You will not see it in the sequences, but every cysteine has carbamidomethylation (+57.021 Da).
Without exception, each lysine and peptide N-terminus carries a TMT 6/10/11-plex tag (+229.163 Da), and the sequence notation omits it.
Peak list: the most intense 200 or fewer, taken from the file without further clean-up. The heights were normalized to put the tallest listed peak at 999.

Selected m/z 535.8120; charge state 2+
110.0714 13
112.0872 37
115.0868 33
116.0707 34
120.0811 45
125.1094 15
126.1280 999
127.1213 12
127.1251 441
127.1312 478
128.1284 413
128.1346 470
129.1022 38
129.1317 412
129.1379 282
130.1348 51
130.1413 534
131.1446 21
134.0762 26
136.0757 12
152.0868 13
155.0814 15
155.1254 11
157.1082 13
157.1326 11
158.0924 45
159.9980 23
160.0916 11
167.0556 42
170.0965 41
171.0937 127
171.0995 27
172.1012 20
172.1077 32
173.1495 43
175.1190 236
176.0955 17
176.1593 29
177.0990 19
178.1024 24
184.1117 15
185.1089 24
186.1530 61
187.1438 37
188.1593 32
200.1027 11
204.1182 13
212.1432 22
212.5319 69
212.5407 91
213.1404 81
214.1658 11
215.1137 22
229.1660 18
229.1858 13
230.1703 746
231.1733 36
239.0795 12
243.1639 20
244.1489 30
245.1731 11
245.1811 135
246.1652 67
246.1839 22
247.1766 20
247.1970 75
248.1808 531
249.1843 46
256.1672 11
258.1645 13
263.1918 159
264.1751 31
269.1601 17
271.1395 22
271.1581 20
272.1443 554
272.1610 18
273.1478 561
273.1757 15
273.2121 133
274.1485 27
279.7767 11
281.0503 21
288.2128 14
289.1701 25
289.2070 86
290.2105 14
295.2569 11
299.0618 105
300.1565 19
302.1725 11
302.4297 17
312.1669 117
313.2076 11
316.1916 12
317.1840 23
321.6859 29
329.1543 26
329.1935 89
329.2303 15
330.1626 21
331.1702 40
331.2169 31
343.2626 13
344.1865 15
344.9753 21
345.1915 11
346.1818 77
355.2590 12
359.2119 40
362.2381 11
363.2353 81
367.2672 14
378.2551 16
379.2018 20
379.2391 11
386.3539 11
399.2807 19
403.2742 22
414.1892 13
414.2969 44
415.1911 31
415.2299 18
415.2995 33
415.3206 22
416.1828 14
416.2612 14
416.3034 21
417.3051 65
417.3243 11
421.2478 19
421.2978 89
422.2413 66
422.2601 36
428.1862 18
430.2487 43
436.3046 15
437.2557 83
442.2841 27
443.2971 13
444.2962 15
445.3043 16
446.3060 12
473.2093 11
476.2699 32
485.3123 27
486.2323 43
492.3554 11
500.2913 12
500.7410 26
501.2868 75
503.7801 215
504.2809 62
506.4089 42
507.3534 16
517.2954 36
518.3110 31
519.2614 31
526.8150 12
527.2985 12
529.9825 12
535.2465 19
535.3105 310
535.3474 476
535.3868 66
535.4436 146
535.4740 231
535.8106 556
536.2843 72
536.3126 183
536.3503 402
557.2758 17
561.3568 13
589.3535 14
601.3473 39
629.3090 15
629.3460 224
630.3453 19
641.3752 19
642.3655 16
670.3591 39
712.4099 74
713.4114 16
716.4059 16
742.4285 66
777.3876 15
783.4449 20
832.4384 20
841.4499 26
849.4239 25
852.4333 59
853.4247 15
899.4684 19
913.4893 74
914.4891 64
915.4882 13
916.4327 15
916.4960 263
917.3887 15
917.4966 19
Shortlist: {"EAAQIPGR": 0.90}
PTMs: only the fixed ones | Calculated mass: 1069.6083 Da | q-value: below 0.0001 | Protein: Band 7 protein (SEA0026, Q54705) | Residues: 384-391 | Organism: Synechococcus elongatus | Neutral mass: 1069.609 Da
Fragment matches: tag reporter (126.1280), cleaved tag (230.1703), prec^2 (535.8106), tag reporter (130.1413), tag reporter (127.1312), tag reporter (128.1346), tag reporter (127.1251), tag reporter (128.1284), tag reporter (129.1317), tag reporter (129.1379), y1 (175.1190), b4 (629.3460), prec^2 13C (536.3126), y3-NH3 (312.1669), y3 (329.1935), b3 (501.2868), y7 (712.4099), b5 (742.4285), tag reporter (130.1348), y1-NH3 (158.0924), b2 (430.2487), b1 (359.2119), a4 (601.3473), immonium R-NH3 (112.0872), cleaved tag 13C (231.1733), a1 (331.2169), y2-NH3 (215.1137), tag reporter (131.1446), y6 (641.3752), b4 13C (630.3453), y7 13C (713.4114), y1-H2O (157.1082), prec-NH3^2 (527.2985), tag reporter (127.1213)

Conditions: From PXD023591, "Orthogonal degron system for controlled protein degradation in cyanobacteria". The sample analysed here came from Synechococcus elongatus PCC 7942 = FACHB-805. Sample details: strain: PCC 7942; method: TMT labelling, nanoLC-MS/MS Q Exactive HF-X, HCD DDA; mixed conditions: uninduced, 2 h induced, 4 h induced degron system (3 replicates each). Digested with trypsin.